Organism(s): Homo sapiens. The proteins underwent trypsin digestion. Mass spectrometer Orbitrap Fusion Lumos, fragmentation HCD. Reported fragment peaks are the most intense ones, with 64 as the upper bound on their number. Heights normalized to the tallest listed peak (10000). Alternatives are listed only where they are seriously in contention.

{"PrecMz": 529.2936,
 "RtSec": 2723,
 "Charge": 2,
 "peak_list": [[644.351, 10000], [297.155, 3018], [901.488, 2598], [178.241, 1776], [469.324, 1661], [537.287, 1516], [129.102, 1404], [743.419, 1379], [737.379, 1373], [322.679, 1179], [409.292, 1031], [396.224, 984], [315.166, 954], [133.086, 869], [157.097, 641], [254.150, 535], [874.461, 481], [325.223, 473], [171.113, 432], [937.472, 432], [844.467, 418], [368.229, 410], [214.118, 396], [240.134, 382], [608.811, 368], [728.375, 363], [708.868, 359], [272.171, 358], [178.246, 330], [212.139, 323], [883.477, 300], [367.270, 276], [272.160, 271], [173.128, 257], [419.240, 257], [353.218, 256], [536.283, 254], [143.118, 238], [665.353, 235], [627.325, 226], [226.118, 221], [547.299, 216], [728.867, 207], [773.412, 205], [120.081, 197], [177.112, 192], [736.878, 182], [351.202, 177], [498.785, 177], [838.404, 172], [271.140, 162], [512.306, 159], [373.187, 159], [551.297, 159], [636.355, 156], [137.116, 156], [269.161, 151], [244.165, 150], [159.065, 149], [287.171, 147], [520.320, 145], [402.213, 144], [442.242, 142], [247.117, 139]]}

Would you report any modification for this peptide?
Yes, the peptide carries carbamylation on the N-terminus.

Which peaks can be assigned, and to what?
m/z 272.171: y2+
m/z 419.240: y3+
m/z 547.299: y4+
m/z 644.351: y5+
m/z 322.679: y5++
m/z 743.419: y6+
m/z 844.467: y7+
m/z 901.488: y8+
m/z 157.097: b1+
m/z 214.118: b2+
m/z 315.166: b3+
m/z 402.213: y3-NH3+
m/z 627.325: y5-NH3+
m/z 442.242: y8-H2O++
m/z 297.155: b3-H2O+
m/z 396.224: b4-H2O+
m/z 129.102: a1+
m/z 287.171: a3+
m/z 226.118: int PQ
m/z 373.187: int PQF
m/z 120.081: F immonium

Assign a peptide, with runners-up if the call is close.
(+43.01)-LGTVPQFPR
Match probability: 90%
Alternatives: none in contention

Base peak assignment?
Peak m/z 644.351 -> y5+: the last 5 residues (PQFPR), charge 1+.

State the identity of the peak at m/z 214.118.
That peak, m/z 214.118, is b2+: the first 2 residues (LG), charge 1+.

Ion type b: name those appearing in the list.
b1, b2 and b3.

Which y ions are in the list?
y2, y3, y4, y5, y6, y7 and y8.